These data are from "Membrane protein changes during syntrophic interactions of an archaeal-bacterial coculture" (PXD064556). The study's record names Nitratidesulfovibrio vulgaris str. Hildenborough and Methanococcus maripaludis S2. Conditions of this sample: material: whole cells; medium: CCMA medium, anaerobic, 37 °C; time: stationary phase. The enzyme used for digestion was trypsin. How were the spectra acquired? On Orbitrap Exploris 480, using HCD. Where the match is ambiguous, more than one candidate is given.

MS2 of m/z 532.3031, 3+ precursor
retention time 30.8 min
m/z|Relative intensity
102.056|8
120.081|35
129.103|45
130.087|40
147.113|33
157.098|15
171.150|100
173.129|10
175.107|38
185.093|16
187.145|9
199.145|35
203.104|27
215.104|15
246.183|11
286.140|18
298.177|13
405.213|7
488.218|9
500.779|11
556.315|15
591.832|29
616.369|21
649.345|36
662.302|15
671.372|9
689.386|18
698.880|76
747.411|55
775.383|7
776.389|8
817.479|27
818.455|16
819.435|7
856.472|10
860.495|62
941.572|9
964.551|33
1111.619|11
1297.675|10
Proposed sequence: VVVDAFFKENSLVK - very strong, 99%
Mods: none | Monoisotopic mass: 1593.8766 Da | Backbone bonds with an ion: 9 of 13 | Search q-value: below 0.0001 | Source protein: DNA-directed RNA polymerase (rpoB2, Q6LXJ0) | Organism: Methanococcus maripaludis | Measured neutral mass: 1593.887 Da
Assignments:
  171.150 a2
  698.880 y12 2+
  129.103 y1-H2O
  130.087 y1-NH3
  649.345 y11 2+
  120.081 Imm-F
  199.145 b2
  147.113 y1
  964.551 y8
  591.832 y10 2+
  817.479 y7
  689.386 y6
  286.140 int(VDA)
  215.104 int(VD)
  556.315 y9 2+
  1111.619 y9
  246.183 y2
  1297.675 y11
  671.372 y6-H2O
  102.056 Imm-E
  405.213 int(FKE)